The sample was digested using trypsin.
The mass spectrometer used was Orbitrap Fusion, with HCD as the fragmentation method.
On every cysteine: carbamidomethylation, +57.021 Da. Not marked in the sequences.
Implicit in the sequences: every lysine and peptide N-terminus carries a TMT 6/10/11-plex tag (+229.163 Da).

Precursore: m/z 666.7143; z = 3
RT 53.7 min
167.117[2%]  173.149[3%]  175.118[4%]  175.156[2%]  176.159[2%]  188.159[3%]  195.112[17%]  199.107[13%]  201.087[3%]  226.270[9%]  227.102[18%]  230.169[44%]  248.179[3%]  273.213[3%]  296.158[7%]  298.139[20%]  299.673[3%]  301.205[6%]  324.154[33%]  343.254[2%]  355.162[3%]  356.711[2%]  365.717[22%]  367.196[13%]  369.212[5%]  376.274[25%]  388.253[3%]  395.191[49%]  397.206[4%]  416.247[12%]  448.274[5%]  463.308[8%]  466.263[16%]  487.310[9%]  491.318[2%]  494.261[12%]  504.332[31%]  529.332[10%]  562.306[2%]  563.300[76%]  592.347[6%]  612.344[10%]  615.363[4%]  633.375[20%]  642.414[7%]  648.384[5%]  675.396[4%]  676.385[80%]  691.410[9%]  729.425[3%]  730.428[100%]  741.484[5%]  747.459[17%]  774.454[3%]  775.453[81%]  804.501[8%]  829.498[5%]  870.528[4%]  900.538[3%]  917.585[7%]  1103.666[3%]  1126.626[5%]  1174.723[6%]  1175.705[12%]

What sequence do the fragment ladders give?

Neutral mass 1997.121 Da (precursor m/z 666.7143, 3+).

Reading from the C-terminal end, the y series starts at water plus a proton (19.018):
y1 376.274: +357.256 = K(+229.16)
y2 504.332: +128.058 = Q
y3 633.375: +129.043 = E
y4 730.428: +97.053 = P
y5 829.498: +99.070 = V
y6 900.538: +71.040 = A
y8 1126.626: +226.088 = possibly E + P (order not shown)
From: last y ion; to: whole peptide (MH+); difference: 871.50 = residues not identified by this step

b series, N-terminal end first, starting from the mass of a proton (1.007):
b1 301.205: +300.198 = A with the terminal +229.16
b2 448.274: +147.069 = F
b3 563.300: +115.026 = D
b4 676.385: +113.085 = L/I
b5 775.453: +99.068 = V

Joining the ladders at b 775.453 and y 1126.626: 97.06 = P

Combined: AFDLVP<226.088>AVPEQK. These steps give only the mass of each gap. Mass does not tell L from I, so L stands for either.

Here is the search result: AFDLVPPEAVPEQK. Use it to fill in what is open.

PE accounts for the 226.088 gap (calc. 226.095).
Total: 1997.124 Da calculated, 1997.121 Da from the precursor.

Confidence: 0.99
Matched peaks: internal PP-CO (167.117), internal PP (195.112), internal PE-CO (199.107), internal EA (201.087), internal PE (227.102), intact tag (230.169), a1+ (273.213), internal PEA (298.139), b1+ (301.205), internal PPE (324.154), internal PEQ (355.162), y4-H2O++ (356.711), y4++ (365.717), y1+ (376.274), internal PPEA (395.191), internal PEAV (397.206), b2+ (448.274), y2-NH3+ (487.310), internal PPEAV (494.261), y2+ (504.332), b3+ (563.300), y9++ (612.344), y3-H2O+ (615.363), y3+ (633.375), b4+ (676.385), y4+ (730.428), a5+ (747.459), b5+ (775.453), y5+ (829.498), y6+ (900.538), y8+ (1126.626)